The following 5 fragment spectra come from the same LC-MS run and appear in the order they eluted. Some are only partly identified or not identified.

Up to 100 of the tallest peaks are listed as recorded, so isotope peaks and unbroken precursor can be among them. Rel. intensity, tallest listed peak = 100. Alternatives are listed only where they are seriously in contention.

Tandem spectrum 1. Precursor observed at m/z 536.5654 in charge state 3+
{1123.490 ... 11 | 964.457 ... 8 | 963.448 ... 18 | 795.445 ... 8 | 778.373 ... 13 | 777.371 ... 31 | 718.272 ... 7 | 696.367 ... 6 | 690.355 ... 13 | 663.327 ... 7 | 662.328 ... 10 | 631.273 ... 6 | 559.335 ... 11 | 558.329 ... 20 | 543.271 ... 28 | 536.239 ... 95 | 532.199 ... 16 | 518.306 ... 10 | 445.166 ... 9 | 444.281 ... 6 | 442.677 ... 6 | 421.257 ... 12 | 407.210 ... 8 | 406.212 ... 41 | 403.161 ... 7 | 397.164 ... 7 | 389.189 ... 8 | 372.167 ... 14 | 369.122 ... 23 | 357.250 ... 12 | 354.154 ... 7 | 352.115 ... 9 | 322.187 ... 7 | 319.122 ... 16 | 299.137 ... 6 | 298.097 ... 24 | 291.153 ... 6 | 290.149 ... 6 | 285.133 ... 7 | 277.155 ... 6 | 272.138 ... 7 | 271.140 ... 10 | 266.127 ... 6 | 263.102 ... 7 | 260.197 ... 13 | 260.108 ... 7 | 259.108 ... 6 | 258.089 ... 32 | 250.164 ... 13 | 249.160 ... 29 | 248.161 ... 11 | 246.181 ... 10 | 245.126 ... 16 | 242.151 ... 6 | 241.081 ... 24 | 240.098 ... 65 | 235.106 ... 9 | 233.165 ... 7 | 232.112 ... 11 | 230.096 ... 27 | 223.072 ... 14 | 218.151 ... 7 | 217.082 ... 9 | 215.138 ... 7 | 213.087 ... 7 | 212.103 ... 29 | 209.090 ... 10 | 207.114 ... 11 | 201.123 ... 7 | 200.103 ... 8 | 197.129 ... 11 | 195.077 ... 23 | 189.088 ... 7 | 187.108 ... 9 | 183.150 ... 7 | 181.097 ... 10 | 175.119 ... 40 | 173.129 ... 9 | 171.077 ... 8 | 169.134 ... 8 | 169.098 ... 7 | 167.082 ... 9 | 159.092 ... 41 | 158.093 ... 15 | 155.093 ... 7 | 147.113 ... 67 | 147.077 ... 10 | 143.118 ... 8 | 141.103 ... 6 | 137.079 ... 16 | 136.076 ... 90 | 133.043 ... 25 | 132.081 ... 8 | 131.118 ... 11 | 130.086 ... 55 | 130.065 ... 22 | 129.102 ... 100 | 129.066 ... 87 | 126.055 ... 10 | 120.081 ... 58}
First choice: EQEPC[Carbamidomethyl]WSFHC[Carbamidomethyl]VK picked at isotope +1 - 99%
Molecular formula: C70H99N19O21S2 | Calculated mass: 1605.6704 Da | Explained intensity: 37%
What each peak is:
147.113  y1 +K
246.181  y2 +V
406.212  y3 +C[Carbamidomethyl]
543.271  y4 +H
272.138  y4^2
777.371  y6 +SF
389.189  y6^2
963.448  y7 +W
1123.490  y8 +C[Carbamidomethyl]
129.102  y1-H2O
130.086  y1-NH3
240.098  b2-H2O
241.081  b2-NH3
354.154  SFH-H2O internal
372.167  SFH internal
397.164  HC[Carbamidomethyl]V internal
445.166  FHC[Carbamidomethyl] internal
532.199  SFHC[Carbamidomethyl] internal
120.081  immonium F
133.043  immonium C(cam)
159.092  immonium W
778.373  y6+i
964.457  y7+i

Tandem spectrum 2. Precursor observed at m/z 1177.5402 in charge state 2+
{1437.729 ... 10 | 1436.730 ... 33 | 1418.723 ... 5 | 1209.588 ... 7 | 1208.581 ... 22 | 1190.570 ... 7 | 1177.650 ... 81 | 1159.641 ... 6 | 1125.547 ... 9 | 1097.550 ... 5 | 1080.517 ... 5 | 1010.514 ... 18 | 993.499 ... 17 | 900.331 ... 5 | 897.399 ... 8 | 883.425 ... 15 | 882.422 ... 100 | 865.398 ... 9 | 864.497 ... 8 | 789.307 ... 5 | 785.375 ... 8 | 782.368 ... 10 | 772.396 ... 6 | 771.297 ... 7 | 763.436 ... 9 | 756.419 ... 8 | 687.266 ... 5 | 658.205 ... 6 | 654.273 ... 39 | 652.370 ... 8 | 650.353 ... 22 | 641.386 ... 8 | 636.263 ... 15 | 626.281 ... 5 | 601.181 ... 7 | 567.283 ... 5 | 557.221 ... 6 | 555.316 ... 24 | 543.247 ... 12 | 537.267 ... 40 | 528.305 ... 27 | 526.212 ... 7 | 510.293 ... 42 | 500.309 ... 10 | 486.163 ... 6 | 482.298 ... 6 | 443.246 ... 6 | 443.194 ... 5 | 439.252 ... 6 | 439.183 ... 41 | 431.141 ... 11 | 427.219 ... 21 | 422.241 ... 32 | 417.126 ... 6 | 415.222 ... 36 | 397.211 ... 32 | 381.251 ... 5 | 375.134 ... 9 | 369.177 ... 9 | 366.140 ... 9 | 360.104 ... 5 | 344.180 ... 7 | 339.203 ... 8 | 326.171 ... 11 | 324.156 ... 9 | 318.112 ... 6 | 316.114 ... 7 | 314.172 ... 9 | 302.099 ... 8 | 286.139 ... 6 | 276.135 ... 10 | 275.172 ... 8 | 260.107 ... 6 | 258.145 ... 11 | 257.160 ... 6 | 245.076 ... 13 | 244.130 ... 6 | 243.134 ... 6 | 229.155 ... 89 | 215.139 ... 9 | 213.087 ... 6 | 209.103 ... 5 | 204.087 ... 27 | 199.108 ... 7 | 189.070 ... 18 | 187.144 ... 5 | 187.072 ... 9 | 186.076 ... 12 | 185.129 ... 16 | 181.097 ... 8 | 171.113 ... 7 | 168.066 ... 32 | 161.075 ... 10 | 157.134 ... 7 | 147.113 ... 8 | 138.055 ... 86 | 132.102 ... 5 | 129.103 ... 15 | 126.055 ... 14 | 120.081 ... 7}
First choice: GMADEDGLEPTIDKPPEDSQPL - 99%
Molecular formula: C99H156N24O40S | Calculated mass: 2353.0631 Da | Precursor error: +1.2 ppm | Explained intensity: 42%
What each peak is:
132.102  y1 +L
229.155  y2 +P
785.375  y7
882.422  y8 +P
1010.514  y9 +K
1125.547  y10 +D
1436.730  y13 +PTI
189.070  b2 +GM
260.107  b3 +A
375.134  b4 +D
789.307  b8
339.203  y3-H2O
427.219  y4-NH3
865.398  y8-NH3
993.499  y9-NH3
1418.723  y13-H2O
486.163  b5-H2O
658.205  b7-H2O
771.297  b8-H2O
900.331  b9-H2O
161.075  a2
286.139  DGL internal
302.099  EDG internal
316.114  ADE internal
318.112  MAD internal
324.156  PPE internal
360.104  DED internal
397.211  GLEP internal
417.126  DEDG internal
431.141  ADED internal
439.183  PPED internal
526.212  PPEDS internal
555.316  PTIDK internal
557.221  PEDSQ internal
652.370  PTIDKP internal
654.273  PPEDSQ internal
883.425  y8+i
1437.729  y13+i

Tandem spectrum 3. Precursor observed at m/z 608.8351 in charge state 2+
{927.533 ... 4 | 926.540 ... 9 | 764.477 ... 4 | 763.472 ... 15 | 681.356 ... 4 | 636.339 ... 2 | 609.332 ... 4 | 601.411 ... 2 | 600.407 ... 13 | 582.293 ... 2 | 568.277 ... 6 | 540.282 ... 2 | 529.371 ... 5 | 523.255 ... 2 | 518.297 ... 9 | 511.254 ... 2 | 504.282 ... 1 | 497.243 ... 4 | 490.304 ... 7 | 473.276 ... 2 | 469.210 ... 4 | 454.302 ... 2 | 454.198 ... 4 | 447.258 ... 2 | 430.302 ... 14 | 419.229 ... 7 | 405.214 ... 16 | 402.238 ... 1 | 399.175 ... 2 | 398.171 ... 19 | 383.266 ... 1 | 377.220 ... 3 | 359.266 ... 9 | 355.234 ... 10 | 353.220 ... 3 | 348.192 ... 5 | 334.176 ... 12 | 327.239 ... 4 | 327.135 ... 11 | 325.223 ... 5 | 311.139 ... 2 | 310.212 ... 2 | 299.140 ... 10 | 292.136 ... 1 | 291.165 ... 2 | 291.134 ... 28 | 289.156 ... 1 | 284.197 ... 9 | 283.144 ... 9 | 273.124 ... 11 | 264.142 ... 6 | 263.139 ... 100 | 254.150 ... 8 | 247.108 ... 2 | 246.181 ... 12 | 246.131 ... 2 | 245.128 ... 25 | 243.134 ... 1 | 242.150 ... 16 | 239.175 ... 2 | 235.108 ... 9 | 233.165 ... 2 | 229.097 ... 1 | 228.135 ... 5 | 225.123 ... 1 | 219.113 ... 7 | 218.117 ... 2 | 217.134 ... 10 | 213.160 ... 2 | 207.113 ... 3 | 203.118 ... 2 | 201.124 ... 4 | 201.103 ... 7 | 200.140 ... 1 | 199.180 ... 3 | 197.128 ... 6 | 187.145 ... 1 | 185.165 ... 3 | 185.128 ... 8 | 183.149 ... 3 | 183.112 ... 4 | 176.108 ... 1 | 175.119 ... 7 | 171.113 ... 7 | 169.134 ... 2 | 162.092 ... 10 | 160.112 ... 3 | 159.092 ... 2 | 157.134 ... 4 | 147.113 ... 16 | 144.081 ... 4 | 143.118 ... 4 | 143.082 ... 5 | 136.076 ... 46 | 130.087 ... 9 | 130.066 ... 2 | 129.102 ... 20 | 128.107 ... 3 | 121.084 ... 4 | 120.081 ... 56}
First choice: [Acetyl]-TFYYAVALVK - 85%
Molecular formula: C61H89N11O15 | Calculated mass: 1215.6540 Da | Precursor error: +1.4 ppm | Explained intensity: 71%
What each peak is:
147.113  y1 +K
246.181  y2 +V
359.266  y3 +L
430.302  y4 +A
529.371  y5 +V
600.407  y6 +A
763.472  y7 +Y
926.540  y8 +Y
291.134  b2 +[Acetyl]-TF
454.198  b3 +Y
129.102  y1-H2O
130.087  y1-NH3
273.124  b2-H2O
263.139  a2
143.118  AV-CO internal
157.134  AL-CO internal
171.113  AV internal
185.128  AL internal
185.165  LV-CO internal
207.113  YA-CO internal
213.160  LV internal
235.108  YA internal
242.150  AVA internal
283.144  FY-CO internal
284.197  VAL internal
299.140  YY-CO internal
311.139  FY internal
327.135  YY internal
334.176  YAV internal
355.234  AVAL internal
383.266  VALV internal
398.171  YYA internal
405.214  YAVA internal
497.243  YYAV internal
120.081  immonium F
136.076  immonium Y
121.084  immonium F+i
264.142  a2+i
292.136  b2+i
399.175  YYA internal+i
601.411  y6+i
764.477  y7+i

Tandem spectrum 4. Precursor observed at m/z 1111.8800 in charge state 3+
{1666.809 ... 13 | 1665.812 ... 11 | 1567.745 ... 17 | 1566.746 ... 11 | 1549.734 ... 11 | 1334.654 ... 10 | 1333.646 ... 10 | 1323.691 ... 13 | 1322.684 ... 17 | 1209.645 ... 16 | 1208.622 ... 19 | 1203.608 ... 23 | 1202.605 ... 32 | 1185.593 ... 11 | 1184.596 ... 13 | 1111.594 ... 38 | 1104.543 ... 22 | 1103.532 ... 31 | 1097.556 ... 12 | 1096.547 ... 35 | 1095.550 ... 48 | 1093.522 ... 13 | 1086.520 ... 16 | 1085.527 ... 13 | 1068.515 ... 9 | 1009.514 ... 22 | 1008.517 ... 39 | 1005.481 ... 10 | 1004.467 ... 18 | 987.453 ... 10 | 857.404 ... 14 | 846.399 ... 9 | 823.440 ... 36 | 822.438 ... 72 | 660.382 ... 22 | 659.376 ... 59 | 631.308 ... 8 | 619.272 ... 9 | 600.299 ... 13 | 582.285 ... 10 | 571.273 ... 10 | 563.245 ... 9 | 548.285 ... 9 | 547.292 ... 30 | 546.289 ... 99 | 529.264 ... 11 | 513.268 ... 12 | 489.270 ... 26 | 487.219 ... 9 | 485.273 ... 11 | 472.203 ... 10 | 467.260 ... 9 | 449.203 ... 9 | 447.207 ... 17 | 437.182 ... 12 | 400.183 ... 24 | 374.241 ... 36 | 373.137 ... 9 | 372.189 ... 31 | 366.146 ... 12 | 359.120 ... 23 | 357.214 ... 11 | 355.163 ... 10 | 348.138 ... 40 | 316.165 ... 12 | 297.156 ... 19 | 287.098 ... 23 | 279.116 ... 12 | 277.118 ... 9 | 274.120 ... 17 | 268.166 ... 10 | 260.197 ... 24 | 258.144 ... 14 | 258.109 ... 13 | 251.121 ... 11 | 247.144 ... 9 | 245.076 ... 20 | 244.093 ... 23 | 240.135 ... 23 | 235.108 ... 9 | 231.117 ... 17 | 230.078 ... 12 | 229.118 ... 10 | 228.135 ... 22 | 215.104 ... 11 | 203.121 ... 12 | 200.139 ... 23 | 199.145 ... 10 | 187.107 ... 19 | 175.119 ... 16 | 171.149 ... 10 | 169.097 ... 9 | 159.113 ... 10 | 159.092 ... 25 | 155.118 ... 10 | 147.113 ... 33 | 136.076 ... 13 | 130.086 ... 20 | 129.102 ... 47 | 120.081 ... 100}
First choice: EKNIDQEFVVMFSVVDENLSWYLGDNIK picked at isotope +2 - 99%
Molecular formula: C151H227N35O48S | Calculated mass: 3330.6118 Da | Explained intensity: 85%
What each peak is:
147.113  y1 +K
260.197  y2 +I
374.241  y3 +N
489.270  y4 +D
546.289  y5 +G
659.376  y6 +L
822.438  y7 +Y
1008.517  y8 +W
1095.550  y9 +S
548.285  y9^2
1208.622  y10 +L
1322.684  y11 +N
1566.746  y13 +DE
1665.812  y14 +V
258.144  b2 +EK
372.189  b3 +N
485.273  b4 +I
600.299  b5 +D
857.404  b7 +QE
1004.467  b8 +F
1103.532  b9 +V
1202.605  b10 +V
1333.646  b11 +M
1567.745  b13 +FS
1666.809  b14 +V
129.102  y1-H2O
130.086  y1-NH3
357.214  y3-NH3
529.264  y5-NH3
240.135  b2-H2O
355.163  b3-NH3
467.260  b4-H2O
582.285  b5-H2O
987.453  b8-NH3
1085.527  b9-H2O
1086.520  b9-NH3
1184.596  b10-H2O
1549.734  b13-H2O
159.113  SV-CO internal
169.097  SV-H2O internal
171.149  VV-CO internal
187.107  SV internal
199.145  VV internal
200.139  NI-CO internal
203.121  VM-CO internal
215.104  VD internal
228.135  NI internal
229.118  ID internal
230.078  DN internal
231.117  VM internal
235.108  FS internal
244.093  DQ internal
245.076  DE internal
247.144  FV internal
251.121  MF-CO internal
258.109  QE internal
274.120  SW internal
277.118  EF internal
279.116  MF internal
287.098  GDN internal
359.120  DEN internal
373.137  DQE internal
400.183  LGDN internal
437.182  SWY internal
449.203  YLGD internal
472.203  DENL internal
120.081  immonium F
136.076  immonium Y
159.092  immonium W
547.292  y5+i
660.382  y6+i
823.440  y7+i
1009.514  y8+i
1096.547  y9+i
1097.556  y9+2i
1104.543  b9+i
1185.593  b10-H2O+i
1203.608  b10+i
1323.691  y11+i
1334.654  b11+i

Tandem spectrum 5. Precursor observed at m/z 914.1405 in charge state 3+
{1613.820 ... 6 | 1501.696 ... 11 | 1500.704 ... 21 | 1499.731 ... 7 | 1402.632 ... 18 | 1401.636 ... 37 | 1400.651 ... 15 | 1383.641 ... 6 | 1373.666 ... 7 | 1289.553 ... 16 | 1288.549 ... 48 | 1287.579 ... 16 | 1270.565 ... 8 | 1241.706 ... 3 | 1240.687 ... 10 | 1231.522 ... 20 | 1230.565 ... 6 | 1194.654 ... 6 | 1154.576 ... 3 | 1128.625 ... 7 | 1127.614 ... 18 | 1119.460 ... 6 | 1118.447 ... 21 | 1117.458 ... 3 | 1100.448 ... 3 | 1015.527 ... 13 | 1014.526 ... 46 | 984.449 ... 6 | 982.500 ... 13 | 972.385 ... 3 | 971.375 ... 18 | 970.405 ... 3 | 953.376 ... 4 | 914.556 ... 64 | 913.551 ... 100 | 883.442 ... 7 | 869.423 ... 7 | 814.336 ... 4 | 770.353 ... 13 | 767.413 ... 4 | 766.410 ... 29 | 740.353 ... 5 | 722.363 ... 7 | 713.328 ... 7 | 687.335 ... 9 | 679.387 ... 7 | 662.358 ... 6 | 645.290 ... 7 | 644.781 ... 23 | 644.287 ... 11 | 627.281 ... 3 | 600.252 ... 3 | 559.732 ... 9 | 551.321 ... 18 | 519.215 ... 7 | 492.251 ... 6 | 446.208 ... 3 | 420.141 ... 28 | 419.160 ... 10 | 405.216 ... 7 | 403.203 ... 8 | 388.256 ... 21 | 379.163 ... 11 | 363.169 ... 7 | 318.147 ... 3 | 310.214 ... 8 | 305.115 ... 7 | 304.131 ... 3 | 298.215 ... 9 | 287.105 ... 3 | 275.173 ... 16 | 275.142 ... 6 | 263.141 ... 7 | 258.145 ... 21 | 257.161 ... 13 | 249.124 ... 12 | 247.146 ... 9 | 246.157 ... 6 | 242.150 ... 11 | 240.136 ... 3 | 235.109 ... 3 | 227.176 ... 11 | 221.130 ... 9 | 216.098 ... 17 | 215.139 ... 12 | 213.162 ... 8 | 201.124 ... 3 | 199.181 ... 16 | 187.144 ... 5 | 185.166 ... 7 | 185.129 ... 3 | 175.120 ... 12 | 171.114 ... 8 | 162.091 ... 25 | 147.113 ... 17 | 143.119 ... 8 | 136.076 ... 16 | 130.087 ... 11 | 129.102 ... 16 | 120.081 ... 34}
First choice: [Carbamyl]-FNDVGEEHFIGLVLITFSQYLQK - 80%
What each peak is:
147.113  y1 +K
275.173  y2 +Q
388.256  y3 +L
551.321  y4 +Y
679.387  y5 +Q
766.410  y6 +S
1014.526  y8 +TF
1127.614  y9 +I
1240.687  y10 +L
519.215  b4
971.375  b8
1118.447  b9 +F
559.732  b9^2
1231.522  b10 +I
1288.549  b11 +G
644.781  b11^2
1401.636  b12 +L
1500.704  b13 +V
1613.820  b14 +L
129.102  y1-H2O
130.087  y1-NH3
257.161  y2-H2O
258.145  y2-NH3
662.358  y5-NH3
953.376  b8-H2O
1100.448  b9-H2O
1270.565  b11-H2O
1383.641  b12-H2O
143.119  IG-CO internal
171.114  IG internal
185.166  LV-CO internal
187.144  IT-CO internal
199.181  LI-CO internal
213.162  LV internal
215.139  IT internal
216.098  SQ internal
221.130  TF-CO internal
227.176  LI internal
235.109  FS internal
242.150  LQ internal
249.124  TF internal
363.169  FSQ internal
379.163  SQY internal
405.216  QYL internal
120.081  immonium F
136.076  immonium Y
767.413  y6+i
972.385  b8+i
1015.527  y8+i
1119.460  b9+i
1128.625  y9+i
1289.553  b11+i
1402.632  b12+i
1501.696  b13+i

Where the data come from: Digestion enzyme: trypsin. The instrument was Q Exactive, and the fragmentation method was HCD.